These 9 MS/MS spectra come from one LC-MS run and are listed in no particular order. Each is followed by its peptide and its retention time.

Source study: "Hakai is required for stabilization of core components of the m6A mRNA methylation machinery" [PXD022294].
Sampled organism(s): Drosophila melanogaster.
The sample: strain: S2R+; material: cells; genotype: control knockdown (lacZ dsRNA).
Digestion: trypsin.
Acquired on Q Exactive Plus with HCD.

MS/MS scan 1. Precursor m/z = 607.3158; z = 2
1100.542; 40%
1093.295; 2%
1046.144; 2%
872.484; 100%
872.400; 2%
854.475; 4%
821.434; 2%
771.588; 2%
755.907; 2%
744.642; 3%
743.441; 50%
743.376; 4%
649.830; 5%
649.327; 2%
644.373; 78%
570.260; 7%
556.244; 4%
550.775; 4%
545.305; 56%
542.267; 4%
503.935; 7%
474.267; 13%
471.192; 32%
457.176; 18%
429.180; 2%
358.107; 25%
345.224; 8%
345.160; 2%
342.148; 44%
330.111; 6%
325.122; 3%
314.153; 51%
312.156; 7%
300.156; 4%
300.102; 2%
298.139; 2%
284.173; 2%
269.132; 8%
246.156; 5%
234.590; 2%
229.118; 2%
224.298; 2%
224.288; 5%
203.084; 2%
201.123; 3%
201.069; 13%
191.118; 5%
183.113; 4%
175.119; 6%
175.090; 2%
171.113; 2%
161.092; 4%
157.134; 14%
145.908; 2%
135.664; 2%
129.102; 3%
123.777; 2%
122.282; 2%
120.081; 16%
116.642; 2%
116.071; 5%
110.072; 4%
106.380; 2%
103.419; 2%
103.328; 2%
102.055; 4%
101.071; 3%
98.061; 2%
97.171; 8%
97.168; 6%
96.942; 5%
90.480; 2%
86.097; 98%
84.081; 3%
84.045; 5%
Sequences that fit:
  IC(nem)EVVAEVAR | confident
Marked peaks:
  872.484 y8
  86.097 imm. L/I
  644.373 y6
  545.305 y5
  314.153 a2
  743.441 y7
  342.148 b2
  1100.542 y9
  471.192 b3
  358.107 int(C(nem)E)
  457.176 int(C(nem)EV)
  474.267 y4
  345.224 y3
  570.260 b4
  175.119 y1
  330.111 int(C(nem)E-CO)
  246.156 y2
  84.045 imm. E-H2O
  556.244 int(C(nem)EVV)
  854.475 y8-H2O
  300.156 int(VAE)
  542.267 y9-NH3^2
  102.055 imm. E
  550.775 y9^2
  201.123 int(EV-CO)
  229.118 int(EV)
  171.113 int(VA)
RT (min): 131.5

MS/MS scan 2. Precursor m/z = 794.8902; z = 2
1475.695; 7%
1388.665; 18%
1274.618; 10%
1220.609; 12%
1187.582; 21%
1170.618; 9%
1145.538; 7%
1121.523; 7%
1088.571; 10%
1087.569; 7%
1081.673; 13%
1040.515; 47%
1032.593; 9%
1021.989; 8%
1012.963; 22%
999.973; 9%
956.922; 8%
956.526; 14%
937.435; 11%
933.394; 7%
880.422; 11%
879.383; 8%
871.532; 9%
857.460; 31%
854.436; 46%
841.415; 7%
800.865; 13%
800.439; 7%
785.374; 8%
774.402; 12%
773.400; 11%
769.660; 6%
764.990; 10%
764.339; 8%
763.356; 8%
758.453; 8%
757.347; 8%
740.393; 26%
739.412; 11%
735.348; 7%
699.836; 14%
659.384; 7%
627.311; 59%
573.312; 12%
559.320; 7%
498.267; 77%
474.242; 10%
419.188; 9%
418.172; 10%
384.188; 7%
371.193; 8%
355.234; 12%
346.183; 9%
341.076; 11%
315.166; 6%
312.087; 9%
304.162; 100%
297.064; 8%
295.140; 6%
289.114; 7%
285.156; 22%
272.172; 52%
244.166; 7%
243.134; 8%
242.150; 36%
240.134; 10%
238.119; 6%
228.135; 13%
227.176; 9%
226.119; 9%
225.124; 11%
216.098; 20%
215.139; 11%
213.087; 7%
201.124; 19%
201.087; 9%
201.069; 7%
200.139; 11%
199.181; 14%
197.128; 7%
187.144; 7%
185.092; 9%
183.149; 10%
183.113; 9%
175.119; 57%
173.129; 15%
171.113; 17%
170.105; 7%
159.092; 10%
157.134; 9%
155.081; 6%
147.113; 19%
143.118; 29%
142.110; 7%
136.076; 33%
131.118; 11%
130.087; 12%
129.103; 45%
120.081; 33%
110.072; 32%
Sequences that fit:
  ISGGSFWNIEPEPR | confident
Marked peaks:
  498.267 y4
  627.311 y5
  175.119 y1
  272.172 y2
  1040.515 y8
  854.436 y7
  120.081 imm. F
  740.393 y6
  1187.582 y9
  201.124 b2
  1388.665 y12
  173.129 a2
  1274.618 y10
  159.092 imm. W
  240.134 b3-H2O
  183.113 b2-H2O
  384.188 b5-H2O
  1475.695 y13
  735.348 b7
  289.114 int(SGGS)
  315.166 b4
RT (min): 156.7

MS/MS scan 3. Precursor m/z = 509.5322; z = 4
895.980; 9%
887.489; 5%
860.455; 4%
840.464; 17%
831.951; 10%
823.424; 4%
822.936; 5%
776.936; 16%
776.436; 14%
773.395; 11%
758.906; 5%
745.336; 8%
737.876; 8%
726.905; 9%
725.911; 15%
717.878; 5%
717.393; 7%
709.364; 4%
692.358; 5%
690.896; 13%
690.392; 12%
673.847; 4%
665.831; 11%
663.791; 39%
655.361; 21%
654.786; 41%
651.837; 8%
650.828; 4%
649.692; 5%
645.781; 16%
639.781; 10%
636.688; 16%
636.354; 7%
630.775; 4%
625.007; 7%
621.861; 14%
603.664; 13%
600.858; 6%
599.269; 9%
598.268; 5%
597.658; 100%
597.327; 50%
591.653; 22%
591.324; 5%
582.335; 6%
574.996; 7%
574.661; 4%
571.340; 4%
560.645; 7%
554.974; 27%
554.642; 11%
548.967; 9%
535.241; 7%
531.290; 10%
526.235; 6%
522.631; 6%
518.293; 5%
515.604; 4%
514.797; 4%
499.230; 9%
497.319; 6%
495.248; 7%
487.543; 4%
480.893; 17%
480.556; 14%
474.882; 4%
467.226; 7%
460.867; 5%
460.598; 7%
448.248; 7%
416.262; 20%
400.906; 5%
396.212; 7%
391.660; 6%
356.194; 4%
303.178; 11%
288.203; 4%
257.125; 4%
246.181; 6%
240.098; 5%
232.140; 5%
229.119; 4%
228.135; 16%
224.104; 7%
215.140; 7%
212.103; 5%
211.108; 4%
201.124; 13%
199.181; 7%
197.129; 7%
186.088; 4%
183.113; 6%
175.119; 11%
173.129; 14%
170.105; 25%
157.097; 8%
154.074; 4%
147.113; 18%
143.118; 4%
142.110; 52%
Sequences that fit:
  AGVQQTAHTIQGRLEQAVK | confident
Marked peaks:
  655.361 y18^3
  147.113 y1
  840.464 y15^2
  776.936 y14^2 iso1
  228.135 b3
  725.911 y13^2
  776.436 y14^2
  621.861 y11^2
  690.896 y12^2 iso1
  690.392 y12^2
  831.951 y15-NH3^2
  895.980 y16-NH3^2
  717.393 y13-NH3^2
  560.645 y15^3
  460.598 y12^3
  467.226 b5-NH3
  636.354 y17^3
  246.181 y2
  514.797 y9^2
  356.194 b4
  571.340 y10^2
RT (min): 121.3

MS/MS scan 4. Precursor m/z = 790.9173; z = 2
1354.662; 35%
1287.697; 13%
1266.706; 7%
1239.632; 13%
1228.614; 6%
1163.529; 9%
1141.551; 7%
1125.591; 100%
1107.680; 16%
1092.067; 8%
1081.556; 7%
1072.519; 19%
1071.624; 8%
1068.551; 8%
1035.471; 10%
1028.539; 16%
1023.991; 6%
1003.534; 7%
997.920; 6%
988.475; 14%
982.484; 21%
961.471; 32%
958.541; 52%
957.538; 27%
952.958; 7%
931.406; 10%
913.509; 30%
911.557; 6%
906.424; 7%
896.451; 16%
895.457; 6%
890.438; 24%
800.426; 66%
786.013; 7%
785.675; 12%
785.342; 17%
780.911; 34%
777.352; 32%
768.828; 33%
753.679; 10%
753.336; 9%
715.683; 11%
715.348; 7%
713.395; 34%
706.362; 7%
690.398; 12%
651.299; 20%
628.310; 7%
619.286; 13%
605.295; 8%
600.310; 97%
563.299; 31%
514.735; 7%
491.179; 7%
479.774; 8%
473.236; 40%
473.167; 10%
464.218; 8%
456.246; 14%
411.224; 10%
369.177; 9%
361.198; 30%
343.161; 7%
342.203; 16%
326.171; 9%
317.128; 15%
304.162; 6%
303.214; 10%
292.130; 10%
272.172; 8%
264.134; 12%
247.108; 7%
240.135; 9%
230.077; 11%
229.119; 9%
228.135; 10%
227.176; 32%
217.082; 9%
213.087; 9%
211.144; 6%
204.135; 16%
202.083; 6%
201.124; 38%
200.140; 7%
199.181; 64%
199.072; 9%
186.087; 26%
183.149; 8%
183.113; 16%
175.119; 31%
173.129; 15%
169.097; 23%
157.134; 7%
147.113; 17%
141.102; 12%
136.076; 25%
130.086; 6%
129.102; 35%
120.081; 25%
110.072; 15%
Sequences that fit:
  LIDNPDLSLPQAER | confident
Marked peaks:
  1125.591 y10
  600.310 y5
  800.426 y7
  199.181 a2
  1354.662 y12
  713.395 y6
  227.176 b2
  563.299 y10^2
  175.119 y1
  913.509 y8
  651.299 b6-NH3
  1028.539 y9
  342.203 b3
  456.246 b4
  1239.632 y11
  343.161 int(IDN)
  304.162 y2
Likely interfering peptide: EVPAAEDEKTNNLALSAEEWR [z=3] - b2 229.119, b3 326.171, y2 361.198, y4 619.286, y6 777.352, y7 890.438, y8 961.471
RT (min): 132.4

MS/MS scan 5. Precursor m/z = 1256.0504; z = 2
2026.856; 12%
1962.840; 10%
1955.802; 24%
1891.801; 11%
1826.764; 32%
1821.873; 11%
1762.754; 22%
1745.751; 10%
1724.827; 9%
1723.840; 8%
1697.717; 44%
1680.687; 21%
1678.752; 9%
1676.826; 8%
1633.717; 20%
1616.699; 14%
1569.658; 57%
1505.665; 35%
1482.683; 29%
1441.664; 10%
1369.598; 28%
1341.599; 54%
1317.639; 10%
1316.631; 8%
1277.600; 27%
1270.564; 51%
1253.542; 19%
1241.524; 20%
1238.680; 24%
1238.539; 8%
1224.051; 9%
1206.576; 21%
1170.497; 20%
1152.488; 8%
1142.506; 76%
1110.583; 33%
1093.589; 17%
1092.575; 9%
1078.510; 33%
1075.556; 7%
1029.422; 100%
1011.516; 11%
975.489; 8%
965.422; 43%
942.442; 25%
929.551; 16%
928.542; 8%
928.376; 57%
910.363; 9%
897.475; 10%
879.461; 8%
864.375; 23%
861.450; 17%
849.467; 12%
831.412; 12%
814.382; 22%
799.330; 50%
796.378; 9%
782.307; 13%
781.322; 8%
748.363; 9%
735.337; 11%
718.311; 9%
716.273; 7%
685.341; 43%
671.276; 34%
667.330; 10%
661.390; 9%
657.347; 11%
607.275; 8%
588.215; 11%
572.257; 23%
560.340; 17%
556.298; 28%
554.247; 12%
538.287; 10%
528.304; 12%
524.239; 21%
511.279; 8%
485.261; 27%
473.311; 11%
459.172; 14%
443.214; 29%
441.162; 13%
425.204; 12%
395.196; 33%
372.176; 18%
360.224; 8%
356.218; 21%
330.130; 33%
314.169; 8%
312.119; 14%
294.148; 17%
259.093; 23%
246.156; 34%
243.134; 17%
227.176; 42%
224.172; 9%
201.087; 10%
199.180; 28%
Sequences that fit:
  LLEEAEEQC(nem)AQLTEQM(ox)ETM(ox)K | confident
Marked peaks:
  1029.422 y8
  1142.506 y9
  1569.658 y12
  928.376 y7
  1341.599 y11
  1270.564 y10
  799.330 y6
  1697.717 y13
  685.341 b6
  965.422 y8-CH4SO
  227.176 b2
  1505.665 y12-CH4SO
  671.276 y5
  395.196 y3
  1078.510 y9-CH4SO
  330.130 int(EEA)
  1826.764 y14
  443.214 int(LEEA)
  1482.683 b12
  556.298 b5
  199.180 a2
  1369.598 b11
  1277.600 y11-CH4SO
  485.261 b4
  942.442 b8
  1955.802 y15
  864.375 y7-CH4SO
  259.093 int(EE)
  814.382 b7
  1762.754 y14-CH4SO
  1680.687 y13-NH3
  356.218 b3
  524.239 y4
  1206.576 y10-CH4SO
  1170.497 b9
  1633.717 y13-CH4SO
  1253.542 y10-NH3
  372.176 int(LEE)
  243.134 int(LE)
  294.148 y2
  312.119 int(EEA-H2O)
  459.172 int(EEAE)
  782.307 y6-NH3
  528.304 a5
  2026.856 y16
  1891.801 y15-CH4SO
  657.347 a6
  735.337 y6-CH4SO
  667.330 b6-H2O
  1962.840 y16-CH4SO
  201.087 int(EA)
  538.287 b5-H2O
  910.363 y7-H2O
  1224.051 parent-CH4SO^2
  796.378 b7-H2O
  1152.488 b9-H2O
  607.275 y5-CH4SO
  781.322 y6-H2O
RT (min): 158.3

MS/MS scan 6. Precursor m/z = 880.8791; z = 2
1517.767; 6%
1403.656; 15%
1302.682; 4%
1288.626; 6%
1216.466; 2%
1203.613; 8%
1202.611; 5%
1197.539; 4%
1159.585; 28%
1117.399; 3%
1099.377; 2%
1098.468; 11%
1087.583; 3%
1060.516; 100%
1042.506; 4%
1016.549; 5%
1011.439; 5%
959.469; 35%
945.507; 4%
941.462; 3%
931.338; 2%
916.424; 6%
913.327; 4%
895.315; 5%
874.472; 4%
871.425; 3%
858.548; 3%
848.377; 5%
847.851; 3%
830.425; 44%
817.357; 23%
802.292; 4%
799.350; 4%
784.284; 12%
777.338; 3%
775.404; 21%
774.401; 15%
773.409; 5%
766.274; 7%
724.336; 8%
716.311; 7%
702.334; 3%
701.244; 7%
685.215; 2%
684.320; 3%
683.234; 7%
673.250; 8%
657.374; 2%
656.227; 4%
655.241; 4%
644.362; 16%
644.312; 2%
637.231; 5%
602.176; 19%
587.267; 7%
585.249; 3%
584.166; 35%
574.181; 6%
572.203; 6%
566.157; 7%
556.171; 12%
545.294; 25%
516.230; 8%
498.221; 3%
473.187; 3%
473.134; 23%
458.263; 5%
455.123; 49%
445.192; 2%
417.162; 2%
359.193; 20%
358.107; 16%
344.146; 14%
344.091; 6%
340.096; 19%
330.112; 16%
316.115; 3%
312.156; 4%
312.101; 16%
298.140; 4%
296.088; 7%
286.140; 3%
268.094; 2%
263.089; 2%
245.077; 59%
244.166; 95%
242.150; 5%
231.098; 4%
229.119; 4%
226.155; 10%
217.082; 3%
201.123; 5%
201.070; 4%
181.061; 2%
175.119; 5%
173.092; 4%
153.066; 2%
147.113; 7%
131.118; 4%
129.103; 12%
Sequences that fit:
  EC(nem)DEVTEGEVSVDPK | confident
Marked peaks:
  1060.516 y10
  244.166 y2
  245.077 int(DE)
  455.123 b3-H2O
  830.425 y8
  584.166 b4-H2O
  959.469 y9
  1159.585 y11
  545.294 y5
  473.134 b3
  359.193 y3
  340.096 b2-H2O
  602.176 b4
  330.112 a2
  644.362 y6
  358.107 b2
  1403.656 y13
  344.146 int(DEV)
  784.284 b6-H2O
  129.103 y1-H2O
  226.155 y2-H2O
  673.250 a5
  147.113 y1
  701.244 b5
  683.234 b5-H2O
  572.203 int(C(nem)DEV)
  1288.626 y12
  344.091 int(C(nem)D)
  574.181 a4
  458.263 y4
  773.409 y7
  201.123 int(VT)
  229.119 int(EV)
  802.292 b6
  312.156 int(VDP)
  1042.506 y10-H2O
  231.098 int(TE)
  913.327 b7-H2O
  941.462 y9-H2O
  1117.399 b9
  217.082 int(DE-CO)
  316.115 int(EGE)
  286.140 int(GEV)
  702.334 y13^2
  445.192 int(DEVT)
  417.162 int(TEGE)
  931.338 b7
  1216.466 b10
RT (min): 108.2

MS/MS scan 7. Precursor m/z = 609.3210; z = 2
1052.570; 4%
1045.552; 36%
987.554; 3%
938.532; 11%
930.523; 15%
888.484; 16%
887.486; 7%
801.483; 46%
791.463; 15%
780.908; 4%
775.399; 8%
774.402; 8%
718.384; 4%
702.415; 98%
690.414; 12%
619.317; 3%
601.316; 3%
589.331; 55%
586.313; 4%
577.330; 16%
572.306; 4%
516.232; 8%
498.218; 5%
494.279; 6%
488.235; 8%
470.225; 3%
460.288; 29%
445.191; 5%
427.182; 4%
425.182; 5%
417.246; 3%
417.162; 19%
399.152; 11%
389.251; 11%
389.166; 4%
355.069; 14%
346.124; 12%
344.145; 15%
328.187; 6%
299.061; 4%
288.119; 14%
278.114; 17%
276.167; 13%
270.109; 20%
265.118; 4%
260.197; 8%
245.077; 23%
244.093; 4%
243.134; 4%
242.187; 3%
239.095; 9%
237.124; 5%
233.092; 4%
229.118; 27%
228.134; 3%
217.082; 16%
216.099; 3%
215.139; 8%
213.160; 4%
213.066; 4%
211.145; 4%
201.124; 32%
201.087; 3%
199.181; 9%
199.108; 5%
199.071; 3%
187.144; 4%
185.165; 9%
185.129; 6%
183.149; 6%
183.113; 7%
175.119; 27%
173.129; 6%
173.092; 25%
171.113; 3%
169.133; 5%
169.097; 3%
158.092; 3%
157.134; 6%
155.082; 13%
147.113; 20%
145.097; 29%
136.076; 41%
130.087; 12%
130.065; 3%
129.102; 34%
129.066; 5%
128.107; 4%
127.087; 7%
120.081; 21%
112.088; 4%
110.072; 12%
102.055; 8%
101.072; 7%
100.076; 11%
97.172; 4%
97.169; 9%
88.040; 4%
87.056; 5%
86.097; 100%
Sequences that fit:
  ATDEVLEALTR | confident
Marked peaks:
  86.097 imm. L/I
  702.415 y6
  589.331 y5
  801.483 y7
  1045.552 y9
  201.124 int(EV-CO)
  460.288 y4
  145.097 a2
  175.119 y1
  229.118 int(EV)
  173.092 b2
  245.077 int(DE)
  270.109 b3-H2O
  417.162 b4
  217.082 int(TD)
  344.145 int(DEV)
  930.523 y8
  288.119 b3
  155.082 b2-H2O
  276.167 y2
  346.124 int(TDE)
  389.251 y3
  399.152 b4-H2O
  185.165 int(VL-CO)
  215.139 int(LT)
  102.055 imm. E
  488.235 a5
  516.232 b5
  185.129 int(AL)
  157.134 int(AL-CO)
  498.218 b5-H2O
  445.191 int(TDEV)
  187.144 int(LT-CO)
  243.134 int(LE)
  213.160 int(VL)
  572.306 y5-NH3
  389.166 a4
  112.088 imm. R-NH3
  88.040 imm. D
  199.071 int(TD-H2O)
  158.092 y1-NH3
  201.087 int(EA)
RT (min): 139.1

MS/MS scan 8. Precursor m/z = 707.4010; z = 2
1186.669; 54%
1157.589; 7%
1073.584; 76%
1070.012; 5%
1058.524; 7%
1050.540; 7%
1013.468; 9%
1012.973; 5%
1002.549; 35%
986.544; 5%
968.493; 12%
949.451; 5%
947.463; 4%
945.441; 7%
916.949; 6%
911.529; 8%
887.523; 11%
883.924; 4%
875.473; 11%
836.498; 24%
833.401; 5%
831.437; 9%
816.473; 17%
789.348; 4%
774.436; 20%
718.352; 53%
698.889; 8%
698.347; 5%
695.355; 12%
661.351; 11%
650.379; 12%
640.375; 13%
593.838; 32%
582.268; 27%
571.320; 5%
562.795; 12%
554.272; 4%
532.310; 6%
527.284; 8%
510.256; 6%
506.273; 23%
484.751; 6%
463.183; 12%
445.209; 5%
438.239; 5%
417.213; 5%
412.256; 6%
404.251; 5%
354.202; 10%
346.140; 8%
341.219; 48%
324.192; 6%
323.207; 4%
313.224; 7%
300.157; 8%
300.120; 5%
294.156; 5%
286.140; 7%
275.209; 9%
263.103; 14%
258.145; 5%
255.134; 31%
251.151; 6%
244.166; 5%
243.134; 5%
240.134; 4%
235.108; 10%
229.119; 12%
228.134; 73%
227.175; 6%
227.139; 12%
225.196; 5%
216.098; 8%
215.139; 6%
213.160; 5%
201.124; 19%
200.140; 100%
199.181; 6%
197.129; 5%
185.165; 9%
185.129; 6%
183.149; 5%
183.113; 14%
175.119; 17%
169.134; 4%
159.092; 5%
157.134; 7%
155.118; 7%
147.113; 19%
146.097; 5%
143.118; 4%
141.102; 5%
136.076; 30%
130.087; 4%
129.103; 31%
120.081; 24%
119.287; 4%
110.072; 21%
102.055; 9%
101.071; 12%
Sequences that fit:
  NLLADILEQEKK | confident
Marked peaks:
  200.140 a2
  1073.584 y9
  228.134 b2
  1186.669 y10
  341.219 b3
  1002.549 y8
  593.838 y10^2
  129.103 y1-H2O
  774.436 y6
  147.113 y1
  201.124 int(DI-CO)
  650.379 y11^2
  101.071 imm. Q
  229.119 int(DI)
  887.523 y7
  661.351 y5
  102.055 imm. E
  275.209 y2
  300.157 int(LAD)
  527.284 b5
  698.889 parent-NH3^2
  313.224 a3
  157.134 int(LA-CO)
  532.310 y4
  227.175 int(LL)
  199.181 int(LL-CO)
  412.256 b4
  215.139 int(LE-CO)
  510.256 b5-NH3
  185.129 int(LA)
  324.192 b3-NH3
  243.134 int(LE)
  258.145 int(EK)
  404.251 y3
  130.087 y1-NH3
  240.134 int(EK-H2O)
  323.207 b3-H2O
RT (min): 170.9

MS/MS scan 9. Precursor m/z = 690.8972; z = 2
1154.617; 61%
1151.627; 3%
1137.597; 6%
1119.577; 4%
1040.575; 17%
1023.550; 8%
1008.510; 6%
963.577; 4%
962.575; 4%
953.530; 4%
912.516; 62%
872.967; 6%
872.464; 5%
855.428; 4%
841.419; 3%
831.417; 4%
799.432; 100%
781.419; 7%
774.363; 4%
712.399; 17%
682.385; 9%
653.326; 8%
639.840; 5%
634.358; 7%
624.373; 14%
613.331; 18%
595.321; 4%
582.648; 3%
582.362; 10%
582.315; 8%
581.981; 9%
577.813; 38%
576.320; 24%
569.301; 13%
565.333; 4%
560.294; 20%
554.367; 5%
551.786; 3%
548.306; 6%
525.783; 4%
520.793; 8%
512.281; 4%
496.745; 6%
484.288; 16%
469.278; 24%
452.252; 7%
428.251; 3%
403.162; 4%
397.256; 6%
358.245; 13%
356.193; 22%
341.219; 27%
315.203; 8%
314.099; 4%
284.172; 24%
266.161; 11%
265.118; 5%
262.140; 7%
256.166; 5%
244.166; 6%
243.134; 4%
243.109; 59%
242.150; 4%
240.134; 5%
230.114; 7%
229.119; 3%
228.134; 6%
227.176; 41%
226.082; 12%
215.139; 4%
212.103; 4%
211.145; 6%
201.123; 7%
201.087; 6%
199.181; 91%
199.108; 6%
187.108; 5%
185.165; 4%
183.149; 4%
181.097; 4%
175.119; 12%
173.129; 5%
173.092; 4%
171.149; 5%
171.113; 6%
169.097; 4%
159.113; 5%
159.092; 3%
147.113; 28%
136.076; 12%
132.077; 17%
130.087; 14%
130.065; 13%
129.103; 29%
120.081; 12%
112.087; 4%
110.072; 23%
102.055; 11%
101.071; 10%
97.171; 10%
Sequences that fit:
  LINQLSVESLHK | confident
Marked peaks:
  799.432 y7
  199.181 a2
  912.516 y8
  1154.617 y10
  243.109 int(NQ)
  227.176 b2
  577.813 y10^2
  129.103 y1-H2O
  147.113 y1
  341.219 b3
  469.278 b4
  284.172 y2
  110.072 imm. H
  356.193 int(INQ)
  613.331 y5
  712.399 y6
  1040.575 y9
  484.288 y4
  130.087 y1-NH3
  569.301 y10-NH3^2
  102.055 imm. E
  266.161 y2-H2O
  582.362 b5
  101.071 imm. Q
  682.385 parent-NH3^2
  1023.550 y9-NH3
  520.793 y9^2
  201.123 int(LS)
  452.252 b4-NH3
  781.419 y7-H2O
  634.358 y11^2
  228.134 int(IN)
  1137.597 y10-NH3
  397.256 y3
  187.108 int(SV)
  159.113 int(SV-CO)
  173.129 int(LS-CO)
  554.367 a5
  512.281 y9-NH3^2
  595.321 y5-H2O
  565.333 b5-NH3
  169.097 int(SV-H2O)
  242.150 int(QL)
  229.119 int(VE)
  428.251 int(QLSV)
RT (min): 108.2